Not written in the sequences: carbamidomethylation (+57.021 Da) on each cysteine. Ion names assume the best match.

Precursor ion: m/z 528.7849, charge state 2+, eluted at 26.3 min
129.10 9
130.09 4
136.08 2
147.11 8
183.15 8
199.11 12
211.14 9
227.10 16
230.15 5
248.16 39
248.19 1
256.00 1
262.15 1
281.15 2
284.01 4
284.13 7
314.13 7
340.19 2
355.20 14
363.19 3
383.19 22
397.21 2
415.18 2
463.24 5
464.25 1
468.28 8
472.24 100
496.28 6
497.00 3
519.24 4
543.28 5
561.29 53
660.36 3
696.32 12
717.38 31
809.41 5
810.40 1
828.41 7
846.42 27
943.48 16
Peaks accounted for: y1+ +K at 147.11; y2+ +T at 248.16; y3+ +D at 363.19; y5+ +PT at 561.29; y5++ at 281.15; y6+ +V at 660.36; y7+ +G at 717.38; y8+ +E at 846.42; y9+ +P at 943.48; y9++ at 472.24; b2+ +IP at 211.14; b3+ +E at 340.19; b4+ +G at 397.21; b5+ +V at 496.28; b8+ +PTD at 809.41; y1-H2O+ at 129.10; y1-NH3+ at 130.09; y2-H2O+ at 230.15; y5-H2O+ at 543.28; y8-H2O+ at 828.41; y9-H2O++ at 463.24; a2+ at 183.15; a5+ at 468.28; PT internal at 199.11; PE internal at 227.10; PEG internal at 284.13; PTD internal at 314.13; GVPT internal at 355.20; PEGV internal at 383.19; PTDT internal at 415.18
Match: IPEGVPTDTK (prob. 0.99)
Modified residues: none; Theoretical neutral mass: 1055.5499 Da; Error: +5.1 ppm; Cleavages seen: 8 of 9; Taxon: Homo sapiens; Neutral mass: 1055.555 Da

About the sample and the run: Sample from Homo sapiens. The experiment used HCD for fragmentation.